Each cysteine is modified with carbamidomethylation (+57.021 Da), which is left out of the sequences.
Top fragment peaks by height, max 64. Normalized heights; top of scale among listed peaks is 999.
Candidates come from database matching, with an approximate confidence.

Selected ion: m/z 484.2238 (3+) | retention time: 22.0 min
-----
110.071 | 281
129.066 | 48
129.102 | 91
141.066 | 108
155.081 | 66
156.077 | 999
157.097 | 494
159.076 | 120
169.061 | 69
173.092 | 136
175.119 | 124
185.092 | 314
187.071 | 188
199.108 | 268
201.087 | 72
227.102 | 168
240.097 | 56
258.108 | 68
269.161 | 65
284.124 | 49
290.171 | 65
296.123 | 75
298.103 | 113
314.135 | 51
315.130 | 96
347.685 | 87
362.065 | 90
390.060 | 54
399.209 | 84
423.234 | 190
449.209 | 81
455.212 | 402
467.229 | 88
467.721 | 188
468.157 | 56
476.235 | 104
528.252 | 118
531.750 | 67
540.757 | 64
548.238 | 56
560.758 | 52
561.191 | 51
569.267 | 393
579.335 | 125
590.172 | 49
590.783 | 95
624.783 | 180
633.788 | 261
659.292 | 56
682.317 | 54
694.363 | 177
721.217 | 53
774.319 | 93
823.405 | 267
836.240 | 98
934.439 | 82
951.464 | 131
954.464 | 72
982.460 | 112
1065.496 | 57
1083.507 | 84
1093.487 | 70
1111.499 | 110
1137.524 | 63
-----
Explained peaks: 110.07 = immonium H; 155.08 = internal-PG; 156.08 = y1; 157.10 = a2; 159.08 = internal-EG-CO; 169.06 = internal-EG-H2O; 185.09 = b2; 187.07 = internal-EG; 199.11 = internal-PE-CO; 227.10 = internal-PE; 240.10 = internal-EQ-H2O; 258.11 = internal-EQ; 269.16 = y2; 284.12 = internal-PEG; 290.17 = y5++; 296.12 = b3-H2O; 314.14 = b3; 315.13 = internal-GEQ; 347.69 = y6++; 423.23 = y4; 455.21 = y12+++; 467.23 = y8-H2O++; 467.72 = y8-NH3++; 476.24 = y8++; 531.75 = y9-H2O++; 540.76 = y9++; 560.76 = y10-NH3++; 569.27 = y10++; 579.34 = y5; 624.78 = y11-H2O++; 633.79 = y11++; 682.32 = y12++; 694.36 = y6; 823.41 = y7; 934.44 = y8-NH3; 951.46 = y8; 1137.52 = y10
Top hit: SPEGEQEDRPGLH
P(correct): 99%
Modifications: none | Calculated mass: 1449.6484 Da | Precursor error: +0.8 ppm | Share of listed intensity explained: 74% | Backbone bonds with an ion: 11 of 12 | Measured neutral mass: 1449.650 Da | Residues the ladder does not order: P10-G11

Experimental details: Organism: Homo sapiens. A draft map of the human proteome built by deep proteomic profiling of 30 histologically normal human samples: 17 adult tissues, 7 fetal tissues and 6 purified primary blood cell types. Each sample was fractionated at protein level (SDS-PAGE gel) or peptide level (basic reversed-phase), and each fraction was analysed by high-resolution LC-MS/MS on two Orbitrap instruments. Sample details: clinical group: histologically normal; time: adult; material: B cells; extract: basic reversed-phase peptide fractionation; method: basic reversed-phase fractionation, LTQ Orbitrap Elite; fraction: 09. Note that fragmentation was by HCD.